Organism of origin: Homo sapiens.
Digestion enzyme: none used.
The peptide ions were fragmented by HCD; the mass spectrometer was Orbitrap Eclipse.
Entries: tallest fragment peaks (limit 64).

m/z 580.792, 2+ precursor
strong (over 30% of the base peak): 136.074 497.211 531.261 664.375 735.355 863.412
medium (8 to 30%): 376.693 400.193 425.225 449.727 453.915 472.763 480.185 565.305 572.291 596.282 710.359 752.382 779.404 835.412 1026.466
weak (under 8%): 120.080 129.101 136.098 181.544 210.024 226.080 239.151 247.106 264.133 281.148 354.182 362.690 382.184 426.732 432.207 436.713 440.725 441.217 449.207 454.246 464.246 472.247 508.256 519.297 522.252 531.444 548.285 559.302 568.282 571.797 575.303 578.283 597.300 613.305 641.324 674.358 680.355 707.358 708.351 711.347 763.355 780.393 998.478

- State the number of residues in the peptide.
  It contains 9 residues.

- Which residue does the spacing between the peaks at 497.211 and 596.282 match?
  Peak-to-peak difference 99.071; matches valine (V), residue mass 99.068.

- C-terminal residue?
  Valine, written V.

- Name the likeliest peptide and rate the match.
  {"(pyro)-QNRDVRQYV": "99%"}

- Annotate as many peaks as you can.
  {"imm. Y": 136.074, "b2+": 226.080, "y2+": 281.148, "a3+": 354.182, "b6++": 376.693, "b3+": 382.184, "b7-NH3++": 432.207, "b7++": 440.725, "b4-NH3+": 480.185, "b4+": 497.211, "b8++": 522.252, "y4-NH3+": 548.285, "y4+": 565.305, "a5+": 568.282, "precursor-H2O++": 571.797, "precursor-NH3++": 572.291, "b5+": 596.282, "y5+": 664.375, "b6-NH3+": 735.355, "b6+": 752.382, "y6+": 779.404, "b7-NH3+": 863.412, "b8-NH3+": 1026.466}

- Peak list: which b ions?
  b2, b3, b4, b5, b6, b7 and b8.

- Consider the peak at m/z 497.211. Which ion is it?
  That peak, m/z 497.211, is b4+: the first 4 residues (QNRD), charge 1+.